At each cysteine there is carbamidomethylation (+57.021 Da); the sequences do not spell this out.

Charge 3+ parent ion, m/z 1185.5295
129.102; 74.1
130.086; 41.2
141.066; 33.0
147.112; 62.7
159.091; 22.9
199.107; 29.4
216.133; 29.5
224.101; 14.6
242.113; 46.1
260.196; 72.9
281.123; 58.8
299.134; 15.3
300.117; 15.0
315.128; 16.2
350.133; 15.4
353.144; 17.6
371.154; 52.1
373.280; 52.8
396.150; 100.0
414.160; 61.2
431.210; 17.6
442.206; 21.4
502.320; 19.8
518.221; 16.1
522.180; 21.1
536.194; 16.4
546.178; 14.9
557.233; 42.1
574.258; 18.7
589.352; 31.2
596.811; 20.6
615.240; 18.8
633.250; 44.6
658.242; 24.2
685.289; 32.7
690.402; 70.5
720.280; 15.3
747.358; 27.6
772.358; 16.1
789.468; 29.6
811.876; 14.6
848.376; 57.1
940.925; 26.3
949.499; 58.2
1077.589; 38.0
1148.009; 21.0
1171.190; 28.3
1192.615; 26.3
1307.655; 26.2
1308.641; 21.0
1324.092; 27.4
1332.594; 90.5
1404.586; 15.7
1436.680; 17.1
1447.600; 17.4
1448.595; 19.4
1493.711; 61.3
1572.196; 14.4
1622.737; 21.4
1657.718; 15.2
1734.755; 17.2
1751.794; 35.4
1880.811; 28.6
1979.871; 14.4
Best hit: [Carbamyl]-PTGDFDSKPSWADQVEEEGEDDKCVTSELLK
Probability: 70%
Next best: PTGDFDSK[Carbamyl]PSWADQVEEEGEDDKCVTSELLK (25%)
From protein: Eukaryotic translation initiation factor 3 subunit G (EIF3G, O75821)
Protein's organism: Homo sapiens
Neutral mass: 3553.567 Da
What each peak is (top candidate): 129.10 y1-H2O+, 130.09 y1-NH3+, 141.07 b1+, 147.11 y1+, 159.09 imm W, 216.13 internal SK, 224.10 b2-H2O+, 242.11 b2+, 260.20 y2+, 281.12 b3-H2O+, 299.13 b3+, 315.13 internal ADQ, 350.13 internal FDS, 373.28 y3+, 396.15 b4-H2O+, 414.16 b4+, 431.21 internal TSEL, 442.21 internal PSWA, 502.32 y4+, 557.23 internal PSWAD, 589.35 y5+, 596.81 y10++, 658.24 b6-H2O+, 685.29 internal PSWADQ, 690.40 y6+, 747.36 y13++, 789.47 y7+, 811.88 y14++, 940.93 y16++, 949.50 y8+, 1077.59 y9+, 1192.62 y10+, 1307.66 y11+, 1324.09 y23-NH3++, 1332.59 b12+, 1436.68 y12+, 1447.60 b13+, 1448.60 b13+ iso1, 1493.71 y13+, 1622.74 y14+, 1657.72 b15-NH3+, 1734.76 y15-NH3+, 1751.79 y15+, 1880.81 y16+

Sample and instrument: This one is from Homo sapiens. Experimental condition: clinical group: histologically normal; time: fetal; material: testis; extract: basic reversed-phase peptide fractionation; method: basic reversed-phase fractionation, LTQ Orbitrap Elite; fraction: 27. Protein cleavage by trypsin. The data were collected using HCD fragmentation.